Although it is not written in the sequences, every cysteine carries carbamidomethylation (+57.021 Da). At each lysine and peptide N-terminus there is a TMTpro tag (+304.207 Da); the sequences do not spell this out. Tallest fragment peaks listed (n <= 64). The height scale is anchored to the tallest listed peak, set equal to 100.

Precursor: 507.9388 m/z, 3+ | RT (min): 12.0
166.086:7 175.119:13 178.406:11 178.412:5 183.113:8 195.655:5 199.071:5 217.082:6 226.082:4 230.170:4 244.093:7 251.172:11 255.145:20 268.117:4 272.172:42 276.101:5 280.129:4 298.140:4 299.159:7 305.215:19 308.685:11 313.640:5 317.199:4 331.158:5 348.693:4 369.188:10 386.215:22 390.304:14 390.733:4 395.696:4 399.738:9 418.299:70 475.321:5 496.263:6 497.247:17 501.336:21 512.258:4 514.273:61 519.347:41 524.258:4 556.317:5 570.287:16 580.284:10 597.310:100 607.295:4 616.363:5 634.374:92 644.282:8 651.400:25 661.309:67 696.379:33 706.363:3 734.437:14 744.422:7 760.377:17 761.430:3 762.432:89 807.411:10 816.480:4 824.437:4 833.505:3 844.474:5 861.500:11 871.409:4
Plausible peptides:
1. LTDQVM[Oxidation]QNPR [0.99]
Mods: oxidation on M6
Calculated mass: 1520.7942 Da
Precursor mass error: +0.3 ppm
Explained intensity: 81%
Bonds covered: 9 of 9
Source protein: Nucleosome assembly protein 1-like 4 (NAP1L4, Q99733)
Location: 27-36
Neutral mass: 1520.795 Da
Stretches of unproven order: none
Peak assignments: 175.119 -> y1, 199.071 -> int. TD-H2O, 217.082 -> int. TD, 244.093 -> int. DQ, 255.145 -> y2-NH3, 272.172 -> y2, 276.101 -> int. M[Oxidation]Q, 299.159 -> y5-CH4SO^2, 305.215 -> whole tag, 331.158 -> y5^2, 369.188 -> y3-NH3, 386.215 -> y3, 390.304 -> a1, 418.299 -> b1, 496.263 -> y4-H2O, 497.247 -> y4-NH3, 501.336 -> b2-H2O, 514.273 -> y4, 519.347 -> b2, 597.310 -> y5-CH4SO, 616.363 -> b3-H2O, 634.374 -> b3, 644.282 -> y5-NH3, 661.309 -> y5, 696.379 -> y6-CH4SO, 734.437 -> a4, 744.422 -> b4-H2O, 760.377 -> y6, 762.432 -> b4, 824.437 -> y7-CH4SO, 833.505 -> a5, 844.474 -> b5-NH3, 861.500 -> b5, 871.409 -> y7-NH3

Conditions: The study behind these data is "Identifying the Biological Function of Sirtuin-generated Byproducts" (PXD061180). Sampled organism(s): Homo sapiens. The sample: strain: HCT116; material: cell lysate; extract: soluble fraction after 48-58 °C heat gradient; multiplexed treatments: water control, O-acetyl-ADP-ribose, ADP-ribose, nicotinamide, NAD, AMP (1 mM each). Proteins were cut into peptides with trypsin. Run on Orbitrap Fusion Lumos, fragmented with HCD.